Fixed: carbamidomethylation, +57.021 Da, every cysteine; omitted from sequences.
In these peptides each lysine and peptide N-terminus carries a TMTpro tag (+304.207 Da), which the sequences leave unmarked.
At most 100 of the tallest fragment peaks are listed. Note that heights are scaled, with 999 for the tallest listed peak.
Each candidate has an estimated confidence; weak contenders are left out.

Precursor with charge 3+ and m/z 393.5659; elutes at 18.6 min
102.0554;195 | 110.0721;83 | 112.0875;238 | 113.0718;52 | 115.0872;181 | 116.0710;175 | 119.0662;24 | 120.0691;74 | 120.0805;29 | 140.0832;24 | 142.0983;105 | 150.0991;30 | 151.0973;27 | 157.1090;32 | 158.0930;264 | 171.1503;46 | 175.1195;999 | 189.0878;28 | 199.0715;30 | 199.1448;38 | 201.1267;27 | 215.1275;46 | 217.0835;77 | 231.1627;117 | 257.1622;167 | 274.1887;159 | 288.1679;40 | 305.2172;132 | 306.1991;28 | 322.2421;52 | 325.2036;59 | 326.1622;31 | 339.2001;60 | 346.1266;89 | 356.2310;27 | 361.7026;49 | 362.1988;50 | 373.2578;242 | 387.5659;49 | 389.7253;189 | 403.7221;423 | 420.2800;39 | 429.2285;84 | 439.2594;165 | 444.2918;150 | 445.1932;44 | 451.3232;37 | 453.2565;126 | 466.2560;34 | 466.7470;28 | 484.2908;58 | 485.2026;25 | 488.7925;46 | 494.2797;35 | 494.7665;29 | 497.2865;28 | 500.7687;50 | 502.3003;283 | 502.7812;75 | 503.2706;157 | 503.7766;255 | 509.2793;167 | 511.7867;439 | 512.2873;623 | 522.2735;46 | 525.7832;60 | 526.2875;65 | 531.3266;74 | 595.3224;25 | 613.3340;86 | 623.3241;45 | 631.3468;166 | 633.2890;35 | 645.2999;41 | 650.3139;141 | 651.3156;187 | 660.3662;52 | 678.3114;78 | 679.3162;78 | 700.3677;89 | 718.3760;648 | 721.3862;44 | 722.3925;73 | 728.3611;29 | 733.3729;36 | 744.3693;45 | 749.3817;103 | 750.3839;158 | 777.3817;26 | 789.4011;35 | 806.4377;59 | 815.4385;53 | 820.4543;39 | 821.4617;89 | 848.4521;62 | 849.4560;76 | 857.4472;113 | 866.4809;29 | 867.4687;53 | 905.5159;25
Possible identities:
  RSEEVVR (confidence 99%)
Mods: only the fixed ones
Theoretical neutral mass: 1177.6740 Da
Error: +1.6 ppm
Share of listed intensity explained: 45%
Bond coverage: 6 of 6
Protein match: Tax1-binding protein 3 (Tax1bp3, Q9DBG9)
Residues: 100-106
Fragment annotation: 175.12 [y_1]; 274.19 [y_2]; 373.26 [y_3]; 502.30 [y_4]; 631.35 [y_5]; 718.38 [y_6]; 231.16 [b_1(2+)]; 339.20 [b_3(2+)]; 806.44 [b_4]; 403.72 [b_4(2+)]; 453.26 [b_5(2+)]; 157.11 [y_1-H2O]; 158.09 [y_1-NH3]; 257.16 [y_2-NH3]; 356.23 [y_3-NH3]; 484.29 [y_4-H2O]; 613.33 [y_5-H2O]; 700.37 [y_6-H2O]; 531.33 [b_2-NH3]; 660.37 [b_3-NH3]; 494.28 [b_6-NH3(2+)]; 387.57 [precursor-H2O(3+)]; 346.13 [internal-SEE]; 445.19 [internal-SEEV]; 102.06 [imm. E]; 112.09 [imm. R-NH3]; 305.22 [whole tag]

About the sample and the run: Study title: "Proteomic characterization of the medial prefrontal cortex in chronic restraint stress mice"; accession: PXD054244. The sample was prepared from Mus musculus. Sample details: material: medial prefrontal cortex. The protease used was trypsin. Analysis was carried out on Orbitrap Fusion Lumos.